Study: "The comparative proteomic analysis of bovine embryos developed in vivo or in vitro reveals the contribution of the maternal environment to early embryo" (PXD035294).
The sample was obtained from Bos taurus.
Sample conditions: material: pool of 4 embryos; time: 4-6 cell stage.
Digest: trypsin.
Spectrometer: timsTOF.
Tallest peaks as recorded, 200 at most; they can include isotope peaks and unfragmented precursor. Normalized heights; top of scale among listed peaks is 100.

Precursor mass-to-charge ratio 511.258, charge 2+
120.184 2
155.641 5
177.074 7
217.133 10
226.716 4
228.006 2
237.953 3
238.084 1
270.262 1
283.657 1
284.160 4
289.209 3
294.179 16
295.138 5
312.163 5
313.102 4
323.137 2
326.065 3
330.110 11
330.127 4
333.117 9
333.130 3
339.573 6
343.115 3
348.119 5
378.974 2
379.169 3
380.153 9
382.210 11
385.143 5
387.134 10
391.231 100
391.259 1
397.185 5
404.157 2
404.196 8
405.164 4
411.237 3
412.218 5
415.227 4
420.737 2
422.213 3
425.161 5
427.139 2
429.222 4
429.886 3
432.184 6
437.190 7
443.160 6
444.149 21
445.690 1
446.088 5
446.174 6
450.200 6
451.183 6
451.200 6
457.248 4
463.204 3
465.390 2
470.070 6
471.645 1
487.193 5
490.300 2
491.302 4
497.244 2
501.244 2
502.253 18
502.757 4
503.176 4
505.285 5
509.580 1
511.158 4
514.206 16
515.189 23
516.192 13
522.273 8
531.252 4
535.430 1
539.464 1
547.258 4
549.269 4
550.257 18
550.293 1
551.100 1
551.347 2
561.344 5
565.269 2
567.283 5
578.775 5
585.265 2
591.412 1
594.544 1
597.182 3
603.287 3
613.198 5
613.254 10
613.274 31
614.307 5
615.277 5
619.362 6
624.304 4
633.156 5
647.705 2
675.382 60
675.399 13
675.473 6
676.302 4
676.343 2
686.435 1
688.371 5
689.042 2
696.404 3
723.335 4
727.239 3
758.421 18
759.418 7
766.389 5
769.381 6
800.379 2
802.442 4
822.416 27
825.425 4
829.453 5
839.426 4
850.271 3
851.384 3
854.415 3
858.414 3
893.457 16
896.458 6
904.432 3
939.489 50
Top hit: QAM(ox)GGAVPFK
Conf.: 99%
Modifications: oxidation on M3
Chemical formula: C45H72N12O13S
Calculated mass: 1020.5063 Da
Share of listed intensity explained: 45%
Taxon: Bos taurus
Neutral mass: 1020.501 Da
Stretches of unproven order: F9-K10
Annotation: y2 +FK at 294.18, y3 +P at 391.23, y4 +V at 490.30, y5 +A at 561.34, y7 +GG at 675.38, y8 +M(ox) at 822.42, y9 +A at 893.46, b4 at 404.16, y8-CH4SO at 758.42, y9-CH4SO at 829.45, b3-NH3 at 330.11, b4-NH3 at 387.13, b5-CH4SO at 397.19, b5-NH3 at 444.15, b6-H2O at 514.21, b6-NH3 at 515.19, b7-H2O at 613.27, precursor-H2O++ at 502.25, precursor-H2O++ M+1 at 502.76, b6-NH3 M+1 at 516.19, y8-CH4SO M+1 at 759.42